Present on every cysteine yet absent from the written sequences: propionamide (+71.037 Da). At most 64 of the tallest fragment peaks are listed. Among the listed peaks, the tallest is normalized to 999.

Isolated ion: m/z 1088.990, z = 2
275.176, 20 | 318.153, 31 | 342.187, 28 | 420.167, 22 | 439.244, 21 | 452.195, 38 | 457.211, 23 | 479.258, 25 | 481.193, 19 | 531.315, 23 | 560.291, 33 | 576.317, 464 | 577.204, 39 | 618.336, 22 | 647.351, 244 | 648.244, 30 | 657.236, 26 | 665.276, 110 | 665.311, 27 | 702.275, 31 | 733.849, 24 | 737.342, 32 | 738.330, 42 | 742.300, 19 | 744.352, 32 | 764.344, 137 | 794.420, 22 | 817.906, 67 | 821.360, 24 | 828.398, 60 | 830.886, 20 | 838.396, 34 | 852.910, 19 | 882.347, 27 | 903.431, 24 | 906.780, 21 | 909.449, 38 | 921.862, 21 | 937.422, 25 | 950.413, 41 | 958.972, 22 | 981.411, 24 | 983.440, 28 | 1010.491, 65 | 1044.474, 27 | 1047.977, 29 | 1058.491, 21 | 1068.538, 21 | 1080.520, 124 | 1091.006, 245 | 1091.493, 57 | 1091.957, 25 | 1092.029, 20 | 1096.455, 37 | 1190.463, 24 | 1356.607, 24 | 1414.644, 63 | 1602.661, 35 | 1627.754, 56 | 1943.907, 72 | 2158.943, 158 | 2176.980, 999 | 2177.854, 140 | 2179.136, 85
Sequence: YAACNAVGQM(+15.99)ATDFAPGFQK
Confidence in the match: 99%
Runners-up: n/a
Calculated mass: 2175.9718 Da | Bond coverage: 11 of 19 | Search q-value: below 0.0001 | Species: Homo sapiens
Assignments:
m/z 275.176: y2
m/z 479.258: y4
m/z 576.317: y5
m/z 577.204: b5-NH3
m/z 647.351: y6
m/z 648.244: b6-NH3
m/z 665.276: b6
m/z 764.344: b7
m/z 794.420: y7
m/z 821.360: b8
m/z 909.449: y8
m/z 1010.491: y9
m/z 1096.455: b10
m/z 1356.607: y12
m/z 2176.980: prec

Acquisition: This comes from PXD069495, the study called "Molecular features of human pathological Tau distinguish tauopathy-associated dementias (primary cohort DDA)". Biological source: Homo sapiens. Experimental condition: material: cerebral cortex; clinical group: Alzheimer disease; extract: sarkosyl-insoluble fraction. The protein sample was treated with trypsin for digestion. Mass spectrometer: timsTOF Pro.